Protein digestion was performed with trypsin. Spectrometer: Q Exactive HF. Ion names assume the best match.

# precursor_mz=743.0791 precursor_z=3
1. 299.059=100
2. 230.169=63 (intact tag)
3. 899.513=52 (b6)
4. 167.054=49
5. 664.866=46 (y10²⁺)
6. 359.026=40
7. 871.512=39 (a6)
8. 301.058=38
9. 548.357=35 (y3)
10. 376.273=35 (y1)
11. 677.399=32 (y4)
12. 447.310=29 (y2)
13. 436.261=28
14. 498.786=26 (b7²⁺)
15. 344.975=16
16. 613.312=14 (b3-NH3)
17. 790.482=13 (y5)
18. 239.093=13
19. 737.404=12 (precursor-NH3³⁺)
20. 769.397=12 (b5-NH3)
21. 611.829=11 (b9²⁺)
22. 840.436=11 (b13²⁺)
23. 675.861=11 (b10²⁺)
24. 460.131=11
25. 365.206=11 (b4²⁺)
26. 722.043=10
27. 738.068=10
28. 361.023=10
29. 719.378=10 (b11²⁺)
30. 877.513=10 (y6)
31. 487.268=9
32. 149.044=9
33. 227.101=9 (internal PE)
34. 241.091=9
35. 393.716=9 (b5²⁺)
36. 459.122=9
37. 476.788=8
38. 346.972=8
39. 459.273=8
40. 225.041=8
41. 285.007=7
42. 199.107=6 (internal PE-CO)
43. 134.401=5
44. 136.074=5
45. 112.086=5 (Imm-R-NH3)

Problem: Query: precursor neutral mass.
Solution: Subtract 1.00728 from the m/z and multiply the result by 3: 2226.215 Da.

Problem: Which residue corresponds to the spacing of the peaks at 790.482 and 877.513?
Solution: Gap of 87.031 observed, consistent with residue mass 87.032 for serine (S).

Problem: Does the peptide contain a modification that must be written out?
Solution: Yes, the following: a TMT 6/10/11-plex tag on the N-terminus and a TMT 6/10/11-plex tag on K16.

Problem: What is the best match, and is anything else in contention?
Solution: [TMT6plex]-DREVGIPPEQSLETAK[TMT6plex], probability 0.99